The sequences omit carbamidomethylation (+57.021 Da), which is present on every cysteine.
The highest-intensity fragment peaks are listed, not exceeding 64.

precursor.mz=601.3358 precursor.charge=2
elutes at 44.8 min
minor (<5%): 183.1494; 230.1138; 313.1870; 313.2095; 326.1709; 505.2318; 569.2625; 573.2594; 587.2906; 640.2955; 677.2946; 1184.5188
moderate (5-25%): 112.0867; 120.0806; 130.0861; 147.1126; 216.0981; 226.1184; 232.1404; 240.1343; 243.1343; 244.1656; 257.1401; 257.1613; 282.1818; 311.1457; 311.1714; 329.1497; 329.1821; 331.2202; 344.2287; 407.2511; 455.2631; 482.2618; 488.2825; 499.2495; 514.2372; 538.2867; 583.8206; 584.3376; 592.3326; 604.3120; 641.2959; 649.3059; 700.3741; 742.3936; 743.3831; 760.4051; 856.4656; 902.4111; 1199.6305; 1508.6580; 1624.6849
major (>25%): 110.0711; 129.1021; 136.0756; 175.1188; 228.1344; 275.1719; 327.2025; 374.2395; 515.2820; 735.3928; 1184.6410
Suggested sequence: QSLIGVSADRR [confident, 99%]
PTMs: none; Precursor mass error: -0.4 ppm; Intensity explained: 18%
Peak labels: {"112.0867": "imm. R-NH3", "175.1188": "y1", "216.0981": "b2", "311.1714": "b3-H2O", "313.2095": "y2-H2O", "329.1821": "b3", "331.2202": "y2", "482.2618": "b5-NH3", "587.2906": "y5-NH3", "592.3326": "p-H2O^2", "604.3120": "y5", "742.3936": "y7-H2O", "743.3831": "y7-NH3", "760.4051": "y7", "856.4656": "y8-NH3"}

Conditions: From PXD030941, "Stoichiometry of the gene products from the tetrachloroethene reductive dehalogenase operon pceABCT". The proteins had been digested by trypsin. Spectrometer: Orbitrap Exploris 480.